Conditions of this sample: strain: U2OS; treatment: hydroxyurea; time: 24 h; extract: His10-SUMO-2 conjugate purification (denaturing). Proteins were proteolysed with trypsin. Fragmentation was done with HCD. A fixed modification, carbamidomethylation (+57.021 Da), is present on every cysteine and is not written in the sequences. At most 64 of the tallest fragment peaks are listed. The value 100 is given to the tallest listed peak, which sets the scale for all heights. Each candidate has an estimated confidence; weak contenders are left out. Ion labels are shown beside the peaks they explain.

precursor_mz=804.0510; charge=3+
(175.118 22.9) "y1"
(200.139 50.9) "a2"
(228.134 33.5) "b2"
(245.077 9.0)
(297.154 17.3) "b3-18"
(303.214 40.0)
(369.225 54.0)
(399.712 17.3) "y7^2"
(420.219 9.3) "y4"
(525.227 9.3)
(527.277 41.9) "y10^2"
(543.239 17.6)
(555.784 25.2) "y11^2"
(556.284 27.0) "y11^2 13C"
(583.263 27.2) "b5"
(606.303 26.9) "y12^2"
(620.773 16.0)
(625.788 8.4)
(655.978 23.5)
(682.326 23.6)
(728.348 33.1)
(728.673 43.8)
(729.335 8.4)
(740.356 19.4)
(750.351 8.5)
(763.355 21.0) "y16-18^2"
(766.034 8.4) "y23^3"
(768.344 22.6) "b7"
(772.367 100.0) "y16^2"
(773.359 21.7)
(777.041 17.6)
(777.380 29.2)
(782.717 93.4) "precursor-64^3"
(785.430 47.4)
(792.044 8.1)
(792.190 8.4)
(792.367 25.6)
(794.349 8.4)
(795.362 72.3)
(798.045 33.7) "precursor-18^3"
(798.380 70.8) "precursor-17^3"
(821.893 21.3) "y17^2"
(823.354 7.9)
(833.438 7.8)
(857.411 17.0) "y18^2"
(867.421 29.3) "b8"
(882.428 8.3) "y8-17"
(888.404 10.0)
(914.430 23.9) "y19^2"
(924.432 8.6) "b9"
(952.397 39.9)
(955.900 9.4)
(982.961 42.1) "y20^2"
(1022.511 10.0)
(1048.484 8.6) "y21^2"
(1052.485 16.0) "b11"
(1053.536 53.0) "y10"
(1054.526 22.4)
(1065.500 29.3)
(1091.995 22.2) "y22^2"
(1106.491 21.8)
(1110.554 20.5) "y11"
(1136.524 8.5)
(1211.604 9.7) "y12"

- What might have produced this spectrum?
  NISMHNAVGGAM[Oxidation]TGPGTHQLSSAR (prob. 0.99)